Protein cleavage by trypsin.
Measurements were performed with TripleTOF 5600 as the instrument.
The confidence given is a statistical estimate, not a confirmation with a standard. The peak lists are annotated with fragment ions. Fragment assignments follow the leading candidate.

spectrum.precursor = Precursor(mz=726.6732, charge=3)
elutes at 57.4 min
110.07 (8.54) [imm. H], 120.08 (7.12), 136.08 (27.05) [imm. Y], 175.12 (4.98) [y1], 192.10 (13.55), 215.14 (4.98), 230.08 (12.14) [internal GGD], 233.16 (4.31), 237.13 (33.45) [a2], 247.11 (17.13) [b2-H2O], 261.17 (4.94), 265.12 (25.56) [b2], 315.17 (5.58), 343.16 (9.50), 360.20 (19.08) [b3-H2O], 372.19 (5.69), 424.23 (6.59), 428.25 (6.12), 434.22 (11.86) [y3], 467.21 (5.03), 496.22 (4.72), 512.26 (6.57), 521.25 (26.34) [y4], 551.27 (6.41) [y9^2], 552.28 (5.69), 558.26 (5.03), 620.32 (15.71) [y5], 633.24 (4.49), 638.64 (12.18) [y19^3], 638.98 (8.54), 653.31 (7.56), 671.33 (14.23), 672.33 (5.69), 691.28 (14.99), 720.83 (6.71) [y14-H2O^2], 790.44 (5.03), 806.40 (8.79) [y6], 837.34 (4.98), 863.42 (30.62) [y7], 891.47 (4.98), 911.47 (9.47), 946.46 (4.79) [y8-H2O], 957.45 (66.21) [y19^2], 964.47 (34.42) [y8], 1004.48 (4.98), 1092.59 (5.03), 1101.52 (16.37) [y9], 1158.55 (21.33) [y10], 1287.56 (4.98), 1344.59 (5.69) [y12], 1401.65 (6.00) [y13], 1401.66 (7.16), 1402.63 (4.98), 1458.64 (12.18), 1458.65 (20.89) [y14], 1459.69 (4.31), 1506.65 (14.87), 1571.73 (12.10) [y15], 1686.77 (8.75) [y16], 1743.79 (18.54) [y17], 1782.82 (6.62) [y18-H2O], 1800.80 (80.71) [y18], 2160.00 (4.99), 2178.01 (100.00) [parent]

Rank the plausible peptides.
1. YTIGGDLGGGEGHTGWVSC(+57.02)VR [near certain]